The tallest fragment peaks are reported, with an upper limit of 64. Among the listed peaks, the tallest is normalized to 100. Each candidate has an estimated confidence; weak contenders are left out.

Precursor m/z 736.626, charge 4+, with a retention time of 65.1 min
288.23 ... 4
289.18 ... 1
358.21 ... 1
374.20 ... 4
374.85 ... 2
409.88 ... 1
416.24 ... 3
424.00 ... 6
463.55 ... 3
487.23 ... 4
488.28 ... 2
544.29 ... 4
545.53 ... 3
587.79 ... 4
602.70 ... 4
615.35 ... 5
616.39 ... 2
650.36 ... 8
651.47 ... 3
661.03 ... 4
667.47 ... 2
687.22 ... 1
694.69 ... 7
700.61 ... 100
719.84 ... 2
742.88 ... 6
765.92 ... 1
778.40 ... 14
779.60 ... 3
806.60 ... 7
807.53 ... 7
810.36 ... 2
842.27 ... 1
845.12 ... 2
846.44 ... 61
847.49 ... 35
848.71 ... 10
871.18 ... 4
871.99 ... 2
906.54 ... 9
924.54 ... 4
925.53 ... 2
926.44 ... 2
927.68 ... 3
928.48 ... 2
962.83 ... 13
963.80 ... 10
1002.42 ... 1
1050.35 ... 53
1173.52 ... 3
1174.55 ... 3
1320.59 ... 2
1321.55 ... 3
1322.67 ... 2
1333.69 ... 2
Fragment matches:
288.23 y2 +LR
416.24 y3 +Q
544.29 y4 +Q
615.35 y5 +A
778.40 y6 +Y
806.60 y13++
871.18 y14++ +E
927.68 y15++ +I
650.36 b4
846.44 b6 +PV
700.61 y11-H2O++
616.39 y5 M+1
651.47 b4 M+1
779.60 y6 M+1
847.49 b6 M+1
Sequences that fit:
1) [TMT6plex]-YAGEPVPFIEPPESFEFYAQQLR	99%
Calculated mass: 2942.4694 Da
Share of listed intensity explained: 57%
Bonds covered: 10 of 22
Protein: Leucine-rich PPR motif-containing protein, mitochondrial (LRPPRC, P42704)
Protein positions: 1365-1387
Species: Homo sapiens
Observed mass: 2942.475 Da

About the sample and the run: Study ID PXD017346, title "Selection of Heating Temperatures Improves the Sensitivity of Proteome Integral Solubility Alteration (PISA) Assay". Sample species: Homo sapiens. Recorded for this sample: material: cell line lysate. Proteolysis: trypsin. How were the spectra acquired? On Orbitrap Fusion, using CID. The fragment scans are low resolution (about ±0.5 m/z).